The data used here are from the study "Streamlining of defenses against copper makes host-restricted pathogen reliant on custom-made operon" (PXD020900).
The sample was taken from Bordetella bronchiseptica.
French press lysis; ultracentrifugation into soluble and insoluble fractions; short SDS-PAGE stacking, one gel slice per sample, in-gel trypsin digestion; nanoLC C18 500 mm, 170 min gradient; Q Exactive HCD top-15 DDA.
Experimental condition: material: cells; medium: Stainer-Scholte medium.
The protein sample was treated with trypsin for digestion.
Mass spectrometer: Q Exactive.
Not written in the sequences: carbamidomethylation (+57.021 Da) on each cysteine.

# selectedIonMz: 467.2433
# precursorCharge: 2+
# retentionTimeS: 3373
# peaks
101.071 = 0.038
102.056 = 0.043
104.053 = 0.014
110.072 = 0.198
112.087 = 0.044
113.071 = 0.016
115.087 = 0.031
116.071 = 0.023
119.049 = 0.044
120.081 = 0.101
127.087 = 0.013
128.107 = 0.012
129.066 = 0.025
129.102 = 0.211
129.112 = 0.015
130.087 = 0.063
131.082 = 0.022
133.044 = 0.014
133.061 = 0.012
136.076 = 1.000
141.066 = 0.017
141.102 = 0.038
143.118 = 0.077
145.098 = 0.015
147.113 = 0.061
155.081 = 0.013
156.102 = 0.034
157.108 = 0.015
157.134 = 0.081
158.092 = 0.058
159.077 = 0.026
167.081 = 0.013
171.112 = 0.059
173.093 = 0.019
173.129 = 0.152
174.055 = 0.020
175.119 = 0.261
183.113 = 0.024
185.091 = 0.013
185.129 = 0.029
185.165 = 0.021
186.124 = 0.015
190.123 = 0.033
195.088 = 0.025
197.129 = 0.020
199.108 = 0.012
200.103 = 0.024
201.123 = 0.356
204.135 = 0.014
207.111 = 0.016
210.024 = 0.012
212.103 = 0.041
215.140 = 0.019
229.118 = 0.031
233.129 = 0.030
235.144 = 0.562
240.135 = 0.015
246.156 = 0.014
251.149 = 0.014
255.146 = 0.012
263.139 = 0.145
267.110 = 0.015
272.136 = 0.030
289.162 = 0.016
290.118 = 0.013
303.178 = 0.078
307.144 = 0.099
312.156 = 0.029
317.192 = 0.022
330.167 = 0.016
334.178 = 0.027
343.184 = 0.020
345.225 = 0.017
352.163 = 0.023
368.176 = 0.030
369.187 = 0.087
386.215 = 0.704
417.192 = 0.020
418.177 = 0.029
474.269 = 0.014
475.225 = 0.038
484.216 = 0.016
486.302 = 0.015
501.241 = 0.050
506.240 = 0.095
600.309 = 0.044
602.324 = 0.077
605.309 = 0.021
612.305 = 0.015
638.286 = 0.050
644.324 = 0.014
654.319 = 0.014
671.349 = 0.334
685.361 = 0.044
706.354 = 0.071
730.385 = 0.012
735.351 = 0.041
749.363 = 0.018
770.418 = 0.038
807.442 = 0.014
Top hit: YVAVDPNR
Posterior probability: 99%
Calculated monoisotopic mass: 932.4716 Da; Error: +0.5 ppm; Matched intensity: 55%; Cleavages seen: 7 of 7; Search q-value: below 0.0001; Protein: Sugar-specific transcriptional regulator, TrmB family (L490_3376, A0ABR4RF84)
Marked peaks: 112.09 = imm. R-NH3, 129.11 = imm. R, 136.08 = imm. Y, 143.12 = VA-CO internal, 157.11 = y1-H2O, 158.09 = y1-NH3, 171.11 = VA internal, 175.12 = y1, 212.10 = PN internal, 235.14 = a2, 263.14 = b2, 272.14 = y2-NH3, 289.16 = y2, 312.16 = VDP internal, 334.18 = b3, 369.19 = y3-NH3, 386.22 = y3, 484.22 = y4-NH3, 501.24 = y4, 600.31 = y5, 654.32 = y6-NH3, 671.35 = y6, 770.42 = y7